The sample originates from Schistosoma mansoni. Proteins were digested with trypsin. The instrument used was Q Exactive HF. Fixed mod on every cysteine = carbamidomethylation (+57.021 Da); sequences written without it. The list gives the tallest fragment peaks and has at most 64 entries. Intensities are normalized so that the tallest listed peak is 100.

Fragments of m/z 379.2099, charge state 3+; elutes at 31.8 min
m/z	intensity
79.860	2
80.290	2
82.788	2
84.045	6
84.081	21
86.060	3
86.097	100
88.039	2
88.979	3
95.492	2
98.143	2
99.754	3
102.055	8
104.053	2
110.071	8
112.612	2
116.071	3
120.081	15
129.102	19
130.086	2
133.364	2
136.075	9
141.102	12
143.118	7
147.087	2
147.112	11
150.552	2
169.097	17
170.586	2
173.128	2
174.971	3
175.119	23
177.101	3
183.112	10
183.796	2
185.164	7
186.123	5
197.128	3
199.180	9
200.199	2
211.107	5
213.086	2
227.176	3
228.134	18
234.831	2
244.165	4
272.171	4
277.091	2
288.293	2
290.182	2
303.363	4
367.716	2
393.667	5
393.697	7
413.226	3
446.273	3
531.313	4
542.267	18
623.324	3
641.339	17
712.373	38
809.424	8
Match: LNVPAVETHR
P(correct): 0.99
Modified residues: none
Elemental formula: C49H82N16O15
Error: -5.9 ppm
From protein: Putative 6-phosphofructo-2-kinase/fructose-2,6-bisphosph at ase (G4VSL5)
Position in protein: 424-433
Organism: Schistosoma mansoni
Annotation:
175.119 y1
413.226 y3
542.267 y4
641.339 y5
712.373 y6
809.424 y7
228.134 b2
623.324 y5-H2O
211.107 b2-NH3
141.102 internal PA-CO
169.097 internal PA
197.128 internal VP
84.045 imm(E-H2O)
86.097 imm(L/I)
102.055 imm(E)
110.071 imm(H)